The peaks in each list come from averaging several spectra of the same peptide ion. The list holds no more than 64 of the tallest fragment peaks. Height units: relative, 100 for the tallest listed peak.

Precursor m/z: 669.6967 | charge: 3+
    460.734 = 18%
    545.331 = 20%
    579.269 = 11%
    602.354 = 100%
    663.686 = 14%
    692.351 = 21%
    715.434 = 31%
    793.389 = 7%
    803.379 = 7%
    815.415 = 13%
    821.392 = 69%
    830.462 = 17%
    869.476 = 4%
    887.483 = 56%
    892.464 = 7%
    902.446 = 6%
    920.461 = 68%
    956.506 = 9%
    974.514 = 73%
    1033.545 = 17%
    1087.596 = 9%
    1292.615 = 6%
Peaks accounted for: 460.734 (b8 2+) | 545.331 (y5) | 579.269 (b5) | 602.354 (y6) | 663.686 (prec-H2O 3+) | 692.351 (b6) | 715.434 (y7) | 793.389 (a7) | 803.379 (b7-H2O) | 821.392 (b7) | 830.462 (y8) | 869.476 (y9-H2O) | 887.483 (y9) | 892.464 (a8) | 902.446 (b8-H2O) | 920.461 (b8) | 956.506 (y10-H2O) | 974.514 (y10) | 1033.545 (b9) | 1087.596 (y11) | 1292.615 (b12)
Proposed peptide: KYDTALEVLSGDLGSLLGR, near certain, 99%
Bond coverage: 10 of 18

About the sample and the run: Sample species: Zea mays. Acquired with CID fragmentation.